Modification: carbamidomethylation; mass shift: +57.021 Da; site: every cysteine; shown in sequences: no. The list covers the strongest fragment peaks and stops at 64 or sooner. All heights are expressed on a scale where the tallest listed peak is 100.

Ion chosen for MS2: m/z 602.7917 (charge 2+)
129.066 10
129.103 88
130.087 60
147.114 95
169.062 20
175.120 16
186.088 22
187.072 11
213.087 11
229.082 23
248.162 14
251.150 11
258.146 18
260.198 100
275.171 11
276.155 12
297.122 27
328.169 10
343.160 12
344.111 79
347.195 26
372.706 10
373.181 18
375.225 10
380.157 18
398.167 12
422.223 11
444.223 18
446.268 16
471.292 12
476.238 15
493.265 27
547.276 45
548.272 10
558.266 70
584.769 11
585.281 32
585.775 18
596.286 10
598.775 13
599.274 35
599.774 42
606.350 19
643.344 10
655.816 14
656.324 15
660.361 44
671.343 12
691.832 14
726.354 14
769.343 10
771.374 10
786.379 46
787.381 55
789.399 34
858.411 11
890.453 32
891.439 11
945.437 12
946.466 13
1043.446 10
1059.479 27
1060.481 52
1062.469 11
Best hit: EGQTEIAEAEK
Probability: 99%
Mods: none | Theoretical neutral mass: 1203.5619 Da | Precursor error: +5.8 ppm | Bond coverage: 9 of 10 | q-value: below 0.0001 | Residues the ladder does not order: E1-G2
Annotation:
129.10  y1-H2O
130.09  y1-NH3
147.11  y1
169.06  b2-H2O
187.07  b2
258.15  y2-H2O
276.16  y2
297.12  b3-H2O
347.20  y3
398.17  b4-H2O
476.24  y4
547.28  y5
660.36  y6
789.40  y7
890.45  y8

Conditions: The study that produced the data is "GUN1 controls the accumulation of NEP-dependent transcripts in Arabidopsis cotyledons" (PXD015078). This sample is of Arabidopsis thaliana origin. Soluble protein extracts from 6-day-old seedlings grown on plates with or without the plastid translation inhibitor lincomycin were analysed by DDA proteomics to find chloroplast transit peptide fragments. Wild type and gun1 mutants were compared; the runs here are wild type (Col-0) only. Soluble proteins from ground 6 DAS seedlings in HEPES buffer, short SDS-PAGE, in-gel trypsin digestion; nanoLC on a 40 cm C18 column, 60 min gradient, Q Exactive HF DDA (top 30). Sample details: strain: Col-0; genotype: wild type; material: seedlings (cotyledons); treatment: lincomycin; time: 6 days after sowing; extract: soluble protein fraction. Protease for the digest: trypsin.